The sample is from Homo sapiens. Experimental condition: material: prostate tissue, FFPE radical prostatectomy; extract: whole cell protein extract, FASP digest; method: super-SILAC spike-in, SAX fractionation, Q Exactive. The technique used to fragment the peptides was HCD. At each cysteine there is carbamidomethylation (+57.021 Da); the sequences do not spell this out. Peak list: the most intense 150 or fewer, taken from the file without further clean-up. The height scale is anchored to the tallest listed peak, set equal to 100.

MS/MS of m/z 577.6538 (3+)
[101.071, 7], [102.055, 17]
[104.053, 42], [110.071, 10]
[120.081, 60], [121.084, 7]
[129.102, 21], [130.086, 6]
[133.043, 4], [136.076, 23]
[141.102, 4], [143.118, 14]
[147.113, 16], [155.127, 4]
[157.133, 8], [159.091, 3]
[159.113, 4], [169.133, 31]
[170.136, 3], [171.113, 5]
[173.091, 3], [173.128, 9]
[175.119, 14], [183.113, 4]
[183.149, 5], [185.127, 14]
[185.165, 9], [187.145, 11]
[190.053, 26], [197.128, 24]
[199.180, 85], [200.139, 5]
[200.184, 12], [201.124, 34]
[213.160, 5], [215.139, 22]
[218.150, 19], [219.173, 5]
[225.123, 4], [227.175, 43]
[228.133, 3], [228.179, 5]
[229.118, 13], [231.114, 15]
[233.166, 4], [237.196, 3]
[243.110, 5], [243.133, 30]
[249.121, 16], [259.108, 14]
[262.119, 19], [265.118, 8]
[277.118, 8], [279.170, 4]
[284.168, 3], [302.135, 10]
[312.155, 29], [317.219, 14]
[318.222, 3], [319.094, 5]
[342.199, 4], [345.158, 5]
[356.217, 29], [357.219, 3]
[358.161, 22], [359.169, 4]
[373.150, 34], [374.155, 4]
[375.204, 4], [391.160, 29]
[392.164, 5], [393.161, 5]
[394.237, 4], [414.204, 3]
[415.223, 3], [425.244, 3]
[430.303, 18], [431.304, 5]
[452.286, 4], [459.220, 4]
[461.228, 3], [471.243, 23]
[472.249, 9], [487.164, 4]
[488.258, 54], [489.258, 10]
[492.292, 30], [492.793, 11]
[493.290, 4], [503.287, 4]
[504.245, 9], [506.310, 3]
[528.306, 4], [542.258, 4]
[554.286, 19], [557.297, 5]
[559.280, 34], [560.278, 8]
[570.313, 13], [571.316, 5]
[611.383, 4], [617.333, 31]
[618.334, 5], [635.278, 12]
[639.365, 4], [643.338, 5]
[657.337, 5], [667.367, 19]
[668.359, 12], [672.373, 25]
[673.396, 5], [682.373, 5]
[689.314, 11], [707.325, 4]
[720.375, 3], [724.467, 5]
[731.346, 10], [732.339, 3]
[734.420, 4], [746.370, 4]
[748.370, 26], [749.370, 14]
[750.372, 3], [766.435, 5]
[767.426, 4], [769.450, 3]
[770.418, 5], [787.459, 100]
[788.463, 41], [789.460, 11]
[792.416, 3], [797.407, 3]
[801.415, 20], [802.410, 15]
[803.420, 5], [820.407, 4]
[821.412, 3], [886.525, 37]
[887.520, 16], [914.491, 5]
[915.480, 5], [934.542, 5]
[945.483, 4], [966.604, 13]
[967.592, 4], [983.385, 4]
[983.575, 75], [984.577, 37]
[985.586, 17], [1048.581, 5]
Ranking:
#1 LIEFNMPVDLELVAK (99%)
Molecular formula: C80H131N17O23S | Theoretical neutral mass: 1729.9324 Da | Mass error: +4.1 ppm | Explained intensity: 69% | Bond coverage: 11 of 14 | Protein match: Beta-1,4-galactosyltransferase 1 (B4GALT1, P15291) | Position in protein: 142-156 | Observed mass: 1729.940 Da | Order not shown by the fragments: D9-E11
Ion assignments: y7+ 787.459 | a2+ 199.180 | y9+ 983.575 | imm(F) 120.081 | b2+ 227.175 | imm(M) 104.053 | y7+ isotope 788.463 | y8+ 886.525 | y9+ isotope 984.577 | internal-EFN-H2O 373.150 | y2-NH3+ 201.124 | b5+ 617.333 | internal-PV-CO 169.133 | internal-IE 243.133 | y9++ 492.292 | internal-EFN 391.160 | internal-PVD 312.155 | b3+ 356.217 | b6+ 748.370 | internal-PV 197.128 | internal-DLEL 471.243 | internal-IE-CO 215.139 | internal-DLE 358.161 | y1-H2O+ 129.102 | internal-PVDLE 554.286 | internal-PVDLEL 667.367 | internal-FN 262.119 | y2+ 218.150 | y4+ 430.303 | y9+ 2nd isotope 985.586 | imm(E) 102.055 | internal-EF-CO 249.121 | y8+ isotope 887.520 | y1+ 147.113 | y3+ 317.219 | internal-VA-CO 143.118 | internal-EF-H2O 259.108 | b6+ isotope 749.370 | internal-DL 229.118 | a2+ isotope 200.184 | y7+ 2nd isotope 789.460 | y9++ isotope 492.793 | b6-NH3+ 731.346 | internal-DLEL isotope 472.249 | internal-IEFN 504.245 | internal-LV-CO 185.165 | internal-EF 277.118 | imm(F) isotope 121.084 | y1-NH3+ 130.086 | internal-VA 171.113 | y2-H2O+ 200.139 | b2+ isotope 228.179 | internal-LV 213.160 | y4+ isotope 431.304 | internal-EFN isotope 392.164 | b5+ isotope 618.334 | internal-FNM 393.161 | internal-IE-H2O 225.123 | b4+ 503.287 | y9++ 2nd isotope 493.290 | y3++ 159.113 | internal-EFN-H2O isotope 374.155 | b3+ isotope 357.219 | a6+ 720.375 | b6+ 2nd isotope 750.372 | internal-PV-CO isotope 170.136 | y7-H2O+ 769.450 | y3+ isotope 318.222